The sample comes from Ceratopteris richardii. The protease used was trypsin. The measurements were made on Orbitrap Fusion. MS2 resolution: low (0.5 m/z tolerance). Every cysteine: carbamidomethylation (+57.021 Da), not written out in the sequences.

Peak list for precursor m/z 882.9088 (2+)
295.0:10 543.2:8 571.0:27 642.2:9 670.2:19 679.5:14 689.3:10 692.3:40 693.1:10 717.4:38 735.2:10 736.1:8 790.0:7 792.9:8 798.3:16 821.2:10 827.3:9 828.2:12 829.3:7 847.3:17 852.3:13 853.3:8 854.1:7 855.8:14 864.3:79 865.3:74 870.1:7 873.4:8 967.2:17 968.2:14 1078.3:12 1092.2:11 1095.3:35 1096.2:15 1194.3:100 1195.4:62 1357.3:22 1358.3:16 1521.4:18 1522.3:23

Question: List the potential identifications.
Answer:
1. FFIYVQDYNESDPK - almost certain, 99%

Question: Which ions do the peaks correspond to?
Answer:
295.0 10 b2
543.2 8 a4
571.0 27 b4
642.2 9 a5
670.2 19 b5
679.5 14 y11^2+
689.3 10 y6
692.3 40 none
693.1 10 none
717.4 38 none
735.2 10 none
736.1 8 none
790.0 7 none
792.9 8 none
798.3 16 b6
821.2 10 none
827.3 9 none
828.2 12 none
829.3 7 none
847.3 17 none
852.3 13 y7
853.3 8 y7 iso1
854.1 7 none
855.8 14 none
864.3 79 none
865.3 74 none
870.1 7 none
873.4 8 none
967.2 17 y8
968.2 14 none
1078.3 12 y9-NH3
1092.2 11 none
1095.3 35 y9
1096.2 15 y9 iso1
1194.3 100 y10
1195.4 62 y10 iso1
1357.3 22 y11
1358.3 16 y11 iso1
1521.4 18 b12
1522.3 23 none

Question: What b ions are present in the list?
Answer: b2, b4, b5, b6 and b12.

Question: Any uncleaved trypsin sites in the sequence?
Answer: No, none.